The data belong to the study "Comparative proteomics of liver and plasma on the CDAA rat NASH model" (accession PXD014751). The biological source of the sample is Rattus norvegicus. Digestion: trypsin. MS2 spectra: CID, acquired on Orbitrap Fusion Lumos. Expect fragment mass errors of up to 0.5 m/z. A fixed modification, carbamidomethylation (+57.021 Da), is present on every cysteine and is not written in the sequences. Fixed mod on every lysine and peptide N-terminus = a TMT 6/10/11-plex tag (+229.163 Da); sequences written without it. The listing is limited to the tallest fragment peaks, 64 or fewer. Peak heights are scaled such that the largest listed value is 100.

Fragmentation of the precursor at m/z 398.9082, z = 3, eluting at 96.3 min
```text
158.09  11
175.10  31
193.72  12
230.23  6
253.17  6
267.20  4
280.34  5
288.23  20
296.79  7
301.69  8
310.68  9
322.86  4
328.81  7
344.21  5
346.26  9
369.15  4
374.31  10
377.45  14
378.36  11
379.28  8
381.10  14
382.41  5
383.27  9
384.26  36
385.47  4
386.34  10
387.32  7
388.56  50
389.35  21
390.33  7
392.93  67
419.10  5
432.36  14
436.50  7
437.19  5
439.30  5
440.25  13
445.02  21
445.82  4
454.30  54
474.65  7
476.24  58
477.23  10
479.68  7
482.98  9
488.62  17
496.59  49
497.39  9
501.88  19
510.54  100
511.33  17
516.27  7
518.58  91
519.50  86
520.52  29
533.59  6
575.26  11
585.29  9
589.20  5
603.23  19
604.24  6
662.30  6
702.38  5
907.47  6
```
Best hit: RFSVSTLR (confidence 99%)
Mods: only the fixed ones
Formula: C50[13C]4H92N15[15N]O14
Explained intensity: 41%
Backbone bonds with an ion: 6 of 7
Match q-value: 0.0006
Residues whose order the peaks leave open: S5-T6
Peak assignments: 158.09 y(1)-NH3; 175.10 y(1); 193.72 b(1)++; 267.20 b(2)++; 288.23 y(2); 310.68 b(3)++; 386.34 b(1); 392.93 precursor-H2O+++; 454.30 b(6)++; 476.24 y(4); 477.23 y(4) 13C; 501.88 b(7)-H2O++; 510.54 b(7)++; 516.27 b(2)-NH3; 575.26 y(5); 603.23 b(3)-NH3; 604.24 b(3)-NH3 13C; 662.30 y(6); 702.38 b(4)-NH3; 907.47 b(6)